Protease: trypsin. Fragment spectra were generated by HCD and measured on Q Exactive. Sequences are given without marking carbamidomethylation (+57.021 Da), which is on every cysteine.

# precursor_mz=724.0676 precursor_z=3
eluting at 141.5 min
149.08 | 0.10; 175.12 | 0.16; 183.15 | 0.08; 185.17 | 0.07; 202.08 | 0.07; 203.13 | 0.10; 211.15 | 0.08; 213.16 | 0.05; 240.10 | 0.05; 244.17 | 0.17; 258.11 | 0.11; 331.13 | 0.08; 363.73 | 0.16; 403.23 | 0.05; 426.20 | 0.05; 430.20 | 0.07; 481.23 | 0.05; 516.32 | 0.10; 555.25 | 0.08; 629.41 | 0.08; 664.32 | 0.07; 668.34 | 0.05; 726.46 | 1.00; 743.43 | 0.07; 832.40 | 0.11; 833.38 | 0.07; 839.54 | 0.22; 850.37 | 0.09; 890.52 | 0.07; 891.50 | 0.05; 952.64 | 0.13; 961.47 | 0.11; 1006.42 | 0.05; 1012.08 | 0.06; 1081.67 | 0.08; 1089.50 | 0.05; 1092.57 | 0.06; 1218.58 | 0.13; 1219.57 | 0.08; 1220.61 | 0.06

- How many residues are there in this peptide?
  Residues: 19.

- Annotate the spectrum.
  m/z 175.12: y1
m/z 403.23: y3
m/z 516.32: y4
m/z 629.41: y5
m/z 726.46: y6
m/z 363.73: y6^2+
m/z 839.54: y7
m/z 952.64: y8
m/z 1081.67: y9
m/z 213.16: b2
m/z 664.32: b6
m/z 832.40: b8
m/z 961.47: b9
m/z 1089.50: b10
m/z 1218.58: b11
m/z 185.17: a2
m/z 183.15: LP-28 internal
m/z 211.15: LP internal
m/z 240.10: EQ-18 internal
m/z 258.11: EQ internal
m/z 426.20: PAEQ internal
m/z 555.25: PAEQE internal

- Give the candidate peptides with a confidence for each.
  VLGCFSPAEQELLPLLLDR
P(correct): 99%
Runners-up: none